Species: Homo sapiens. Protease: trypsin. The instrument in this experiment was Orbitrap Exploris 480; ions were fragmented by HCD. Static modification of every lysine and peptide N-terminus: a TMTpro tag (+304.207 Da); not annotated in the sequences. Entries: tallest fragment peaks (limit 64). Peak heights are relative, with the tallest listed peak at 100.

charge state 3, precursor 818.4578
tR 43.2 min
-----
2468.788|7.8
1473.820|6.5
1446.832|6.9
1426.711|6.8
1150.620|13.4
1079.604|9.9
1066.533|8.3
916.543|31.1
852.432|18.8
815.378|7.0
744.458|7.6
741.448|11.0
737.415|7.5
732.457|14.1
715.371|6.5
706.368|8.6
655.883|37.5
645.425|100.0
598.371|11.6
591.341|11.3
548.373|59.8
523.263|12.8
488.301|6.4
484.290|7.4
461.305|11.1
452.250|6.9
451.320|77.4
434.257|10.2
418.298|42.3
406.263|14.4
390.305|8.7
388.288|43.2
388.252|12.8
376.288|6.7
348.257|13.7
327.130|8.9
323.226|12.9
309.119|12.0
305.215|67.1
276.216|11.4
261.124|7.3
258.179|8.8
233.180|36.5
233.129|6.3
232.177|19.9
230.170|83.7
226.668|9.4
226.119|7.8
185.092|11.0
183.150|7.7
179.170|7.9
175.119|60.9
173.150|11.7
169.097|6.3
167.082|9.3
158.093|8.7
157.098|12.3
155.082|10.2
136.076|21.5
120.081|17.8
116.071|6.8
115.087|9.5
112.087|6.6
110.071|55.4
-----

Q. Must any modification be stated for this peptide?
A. Yes. Reportable: oxidation on M1.

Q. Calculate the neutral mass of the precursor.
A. 2452.352 Da = 3 × (m/z − 1.00728).

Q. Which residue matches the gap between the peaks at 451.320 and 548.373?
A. The distance between the peaks is 97.053, which fits the residue mass of proline (P), 97.053.

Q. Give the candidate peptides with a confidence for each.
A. M[+15.9949]LFKDDYPSSPPK, 0.99

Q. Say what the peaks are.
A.
* 120.081 = immonium F
* 136.076 = immonium Y
* 305.215 = tag ion
* 451.320 = y1
* 452.250 = b1
* 548.373 = y2
* 645.425 = y3
* 732.457 = y4
* 916.543 = y6
* 1079.604 = y7
* 1473.820 = b7-CH4SO

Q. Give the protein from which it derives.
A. SUMO-conjugating enzyme UBC9 (UBE2I, P63279), residues 62 to 74.

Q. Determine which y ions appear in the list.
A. y1, y2, y3, y4, y6 and y7.

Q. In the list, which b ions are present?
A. b1.